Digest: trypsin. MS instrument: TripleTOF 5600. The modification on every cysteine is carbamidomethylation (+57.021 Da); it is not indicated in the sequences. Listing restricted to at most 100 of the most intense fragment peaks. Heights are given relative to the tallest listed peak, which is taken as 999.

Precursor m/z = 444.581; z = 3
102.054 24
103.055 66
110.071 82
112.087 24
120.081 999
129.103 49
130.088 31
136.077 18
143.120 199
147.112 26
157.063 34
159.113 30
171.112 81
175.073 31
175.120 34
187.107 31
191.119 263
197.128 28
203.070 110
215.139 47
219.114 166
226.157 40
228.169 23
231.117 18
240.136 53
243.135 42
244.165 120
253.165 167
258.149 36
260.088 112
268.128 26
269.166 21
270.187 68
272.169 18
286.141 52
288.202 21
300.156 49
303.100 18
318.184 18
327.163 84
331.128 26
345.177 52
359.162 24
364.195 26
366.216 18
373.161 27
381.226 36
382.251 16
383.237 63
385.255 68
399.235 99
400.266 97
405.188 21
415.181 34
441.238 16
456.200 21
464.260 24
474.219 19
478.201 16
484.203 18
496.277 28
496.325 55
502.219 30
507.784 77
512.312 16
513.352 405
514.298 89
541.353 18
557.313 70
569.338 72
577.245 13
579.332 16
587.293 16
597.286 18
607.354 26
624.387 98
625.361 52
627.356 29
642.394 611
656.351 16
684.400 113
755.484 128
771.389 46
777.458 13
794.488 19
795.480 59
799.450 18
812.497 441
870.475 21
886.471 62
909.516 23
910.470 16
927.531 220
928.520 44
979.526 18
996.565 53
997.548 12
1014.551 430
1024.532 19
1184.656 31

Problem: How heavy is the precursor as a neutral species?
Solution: It comes to 1330.721 Da, via (m/z − 1.00728) × 3.

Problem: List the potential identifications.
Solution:
- FAVSDGLELRPK 99%

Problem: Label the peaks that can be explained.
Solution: 102.05: imm(E); 112.09: imm(R-NH3); 120.08: imm(F); 129.10: y1-H2O; 130.09: y1-NH3; 147.11: y1; 159.11: int VS-CO; 171.11: int AV; 187.11: int VS; 191.12: a2; 215.14: int LE-CO; 219.11: b2; 226.16: y2-H2O; 243.14: int LE; 244.17: y2; 260.09: int SDG; 286.14: int DGL; 300.16: int GLE; 318.18: b3; 381.23: int ELR-H2O; 383.24: y3-NH3; 399.24: int ELR; 400.27: y3; 415.18: int DGLE; 464.26: y8^2+; 496.33: y4-NH3; 507.78: y9^2+; 513.35: y4; 557.31: y10^2+; 624.39: y5-H2O; 625.36: y5-NH3; 642.39: y5; 755.48: y6; 794.49: y7-H2O; 795.48: y7-NH3; 812.50: y7; 909.52: y8-H2O; 927.53: y8; 996.57: y9-H2O; 997.55: y9-NH3; 1014.55: y9; 1184.66: y11

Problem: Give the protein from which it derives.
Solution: Solute carrier family 25 member 32 (SLC25A32, G1SWQ8), residues 50 to 61.

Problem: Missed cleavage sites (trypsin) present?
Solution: None present.

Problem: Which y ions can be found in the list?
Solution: y1, y2, y3, y4, y5, y6, y7, y8, y9, y10 and y11.